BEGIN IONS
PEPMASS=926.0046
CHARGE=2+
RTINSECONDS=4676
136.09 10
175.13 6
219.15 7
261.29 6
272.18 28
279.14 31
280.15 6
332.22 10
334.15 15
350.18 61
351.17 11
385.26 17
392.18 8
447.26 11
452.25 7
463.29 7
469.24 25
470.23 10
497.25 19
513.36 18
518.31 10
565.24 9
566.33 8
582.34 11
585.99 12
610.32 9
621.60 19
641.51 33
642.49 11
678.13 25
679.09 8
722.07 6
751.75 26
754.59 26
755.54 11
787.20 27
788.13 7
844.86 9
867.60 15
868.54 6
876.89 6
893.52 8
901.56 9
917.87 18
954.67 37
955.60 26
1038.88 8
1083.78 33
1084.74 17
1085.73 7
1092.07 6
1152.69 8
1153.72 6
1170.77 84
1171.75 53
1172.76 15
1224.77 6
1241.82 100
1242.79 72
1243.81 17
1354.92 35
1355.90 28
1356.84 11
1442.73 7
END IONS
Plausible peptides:
1) YDAFLASESLIKQIPR | 99%
Theoretical neutral mass: 1849.9938 Da
Protein match: Large ribosomal subunit protein uL1 (RPL10A, P62906)
Residues: 107-122
Order not fixed by the main ion series: none
Ions assigned:
  175.13 y1
  261.29 b2-H2O
  272.18 y2
  279.14 b2
  332.22 b3-H2O
  350.18 b3
  351.17 b3+i
  385.26 y3
  469.24 a4
  497.25 b4
  513.36 y4
  582.34 a5
  585.99 y10^2
  610.32 b5
  621.60 y11^2
  641.51 y5
  642.49 y5+i
  678.13 y12^2
  751.75 y13^2
  754.59 y6
  755.54 y6+i
  787.20 y14^2
  844.86 y15^2
  867.60 y7
  868.54 y7+i
  954.67 y8
  955.60 y8+i
  1083.78 y9
  1084.74 y9+i
  1152.69 y10-H2O
  1170.77 y10
  1171.75 y10+i
  1224.77 y11-NH3
  1241.82 y11
  1242.79 y11+i
  1354.92 y12
  1355.90 y12+i

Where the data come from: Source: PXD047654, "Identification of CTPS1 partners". Taxon: Homo sapiens. The sample: strain: HEK293T; material: cells; extract: GFP-Trap immunoprecipitate, on-bead tryptic digest. Proteins were cut into peptides with trypsin. The instrument in this experiment was Orbitrap Fusion; ions were fragmented by HCD. The fragment scans are low resolution (about ±0.5 m/z).